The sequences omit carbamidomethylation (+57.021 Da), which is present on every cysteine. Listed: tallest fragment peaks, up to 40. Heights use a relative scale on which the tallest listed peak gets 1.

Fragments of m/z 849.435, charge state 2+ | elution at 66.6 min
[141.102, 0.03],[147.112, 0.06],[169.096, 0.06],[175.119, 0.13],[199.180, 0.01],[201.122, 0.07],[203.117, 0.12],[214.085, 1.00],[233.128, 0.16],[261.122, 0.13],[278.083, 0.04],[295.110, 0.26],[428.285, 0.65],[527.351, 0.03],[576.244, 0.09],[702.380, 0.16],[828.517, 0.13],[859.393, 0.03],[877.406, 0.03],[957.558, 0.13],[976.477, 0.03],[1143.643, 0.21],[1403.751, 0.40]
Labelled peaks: int(PA-28) at 141.10 | y1 at 147.11 | int(PA) at 169.10 | int(PY-28) at 233.13 | int(PY) at 261.12 | b2 at 295.11 | y4 at 428.29 | y5 at 527.35 | int(PYWE) at 576.24 | y12^2 at 702.38 | y8 at 828.52 | y9 at 957.56 | y10 at 1143.64 | y12 at 1403.75
Candidate: FM[+15.9949]PYWESTLVPAIK [secure, 99%]
Modifications: oxidation on M2
Chemical formula: C82H120N16O21S
Share of listed intensity explained: 63%
Cleavages seen: 7 of 13
Observed mass: 1696.855 Da

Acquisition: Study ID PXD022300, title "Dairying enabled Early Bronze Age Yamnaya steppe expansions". Recorded for this sample: organism: Homo sapiens; material: dental calculus (ancient). The proteins underwent trypsin digestion. Spectra were acquired on Q Exactive HF.